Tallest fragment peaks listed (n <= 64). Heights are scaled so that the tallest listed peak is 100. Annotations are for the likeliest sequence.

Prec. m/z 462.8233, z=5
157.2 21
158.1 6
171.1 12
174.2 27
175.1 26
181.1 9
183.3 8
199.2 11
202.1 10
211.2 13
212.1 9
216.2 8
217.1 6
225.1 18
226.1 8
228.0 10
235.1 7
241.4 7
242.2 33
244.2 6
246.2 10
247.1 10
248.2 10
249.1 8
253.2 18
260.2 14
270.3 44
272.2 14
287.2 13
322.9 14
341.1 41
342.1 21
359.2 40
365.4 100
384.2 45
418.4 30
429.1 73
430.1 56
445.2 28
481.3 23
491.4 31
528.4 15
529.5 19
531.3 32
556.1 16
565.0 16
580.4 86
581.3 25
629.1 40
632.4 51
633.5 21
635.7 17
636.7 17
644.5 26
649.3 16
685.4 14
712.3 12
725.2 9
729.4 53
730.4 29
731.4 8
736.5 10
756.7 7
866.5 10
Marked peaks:
m/z 365.4: y6++
m/z 729.4: y6
m/z 632.4: y5
m/z 384.2: b3
m/z 270.3: b2
m/z 629.1: y10++
m/z 242.2: a2
m/z 531.3: y4
m/z 491.4: y12+++ or y8++
m/z 418.4: y3
m/z 730.4: y6 13C
m/z 175.1: y1
m/z 481.3: b4
m/z 157.2: y1-H2O
m/z 633.5: y5 13C
m/z 253.2: b2-NH3
m/z 287.2: y2-NH3
m/z 736.5: y12++
m/z 866.5: y7
m/z 241.4: b4++
ID: RINN(-17.03)EDNSQFKDHPTLNER - 45%; alternatively RIN(-17.03)NEDNSQFKDHPTLNER - 15%; alternatively RINNEDN(-17.03)SQFKDHPTLNER - 5%
The peaks do not settle the modification site.

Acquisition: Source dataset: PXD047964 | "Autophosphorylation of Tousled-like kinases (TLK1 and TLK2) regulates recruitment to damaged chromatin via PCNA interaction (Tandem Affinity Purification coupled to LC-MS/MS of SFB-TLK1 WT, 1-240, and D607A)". Sample origin: Homo sapiens. Experimental condition: strain: HEK293T; material: cells; treatment: tandem affinity purification with SFB-TLK1 bait; extract: streptavidin and S-protein affinity purified complexes. Protease used: trypsin. Note that the instrument was Orbitrap Fusion Lumos. Low-resolution MS/MS; allow 0.5 m/z on fragment masses.